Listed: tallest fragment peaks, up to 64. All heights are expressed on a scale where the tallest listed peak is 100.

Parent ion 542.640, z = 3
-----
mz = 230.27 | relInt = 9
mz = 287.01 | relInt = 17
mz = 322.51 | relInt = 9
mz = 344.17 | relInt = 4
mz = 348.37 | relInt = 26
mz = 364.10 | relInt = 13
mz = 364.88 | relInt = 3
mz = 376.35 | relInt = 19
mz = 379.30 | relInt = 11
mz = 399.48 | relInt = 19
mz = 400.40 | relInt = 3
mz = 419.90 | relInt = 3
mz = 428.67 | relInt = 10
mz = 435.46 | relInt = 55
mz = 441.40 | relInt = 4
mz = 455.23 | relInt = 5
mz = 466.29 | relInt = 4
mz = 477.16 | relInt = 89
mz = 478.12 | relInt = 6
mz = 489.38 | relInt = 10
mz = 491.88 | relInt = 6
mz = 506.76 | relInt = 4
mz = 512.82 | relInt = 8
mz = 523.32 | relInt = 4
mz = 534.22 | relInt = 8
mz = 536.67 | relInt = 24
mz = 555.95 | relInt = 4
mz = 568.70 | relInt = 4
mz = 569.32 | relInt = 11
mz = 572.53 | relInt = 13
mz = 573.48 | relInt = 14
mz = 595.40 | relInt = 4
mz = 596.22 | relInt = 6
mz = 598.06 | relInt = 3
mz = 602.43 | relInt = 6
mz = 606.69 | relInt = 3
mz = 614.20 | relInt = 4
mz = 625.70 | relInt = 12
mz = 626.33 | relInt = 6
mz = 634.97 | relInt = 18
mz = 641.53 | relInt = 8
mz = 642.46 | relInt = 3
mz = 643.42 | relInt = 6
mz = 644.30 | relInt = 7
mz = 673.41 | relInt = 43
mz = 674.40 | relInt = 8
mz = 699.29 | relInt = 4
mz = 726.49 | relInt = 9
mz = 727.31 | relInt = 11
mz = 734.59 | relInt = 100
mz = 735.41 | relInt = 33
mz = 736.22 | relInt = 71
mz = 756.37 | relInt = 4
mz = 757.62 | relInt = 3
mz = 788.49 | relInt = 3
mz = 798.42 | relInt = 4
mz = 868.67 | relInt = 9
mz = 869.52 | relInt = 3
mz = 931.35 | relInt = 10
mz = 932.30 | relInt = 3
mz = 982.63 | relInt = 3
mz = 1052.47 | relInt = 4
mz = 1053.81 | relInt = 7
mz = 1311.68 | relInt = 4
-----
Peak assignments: 376.35 -> y1 +K(+229.16) | 489.38 -> y2 +L | 602.43 -> y3 +L | 673.41 -> y4 +A | 441.40 -> y6²⁺ +AD(+21.98) | 506.76 -> y7²⁺ +M | 606.69 -> y9²⁺ +QA | 344.17 -> b1 +(+229.16)-N | 614.20 -> b4 +AQA | 477.16 -> b7²⁺ +MAD(+21.98) | 512.82 -> b8²⁺ +A | 569.32 -> b9²⁺ +L | 625.70 -> b10²⁺ +L | 727.31 -> b5-H2O | 364.10 -> b5-H2O²⁺ | 798.42 -> b6-H2O | 536.67 -> p-H2O³⁺ | 674.40 -> y4 isotope
Best match: (+229.16)-NAQAMADALLK(+229.16) with a sodium ion in place of a proton (+21.982 Da) (unlocalised) - low, 40%
Observed mass: 1624.898 Da

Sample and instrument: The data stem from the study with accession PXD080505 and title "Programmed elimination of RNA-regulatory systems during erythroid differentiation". The study's record names Homo sapiens and Mus musculus. Sample details: material: sorted blood reticulocytes; method: TMT multiplexed, SPS-MS3 with FAIMS; fraction: BPRP fraction 12. enzyme=trypsin. The technique used to fragment the peptides was CID. Fragments were measured at unit resolution, so match them within 0.5 m/z.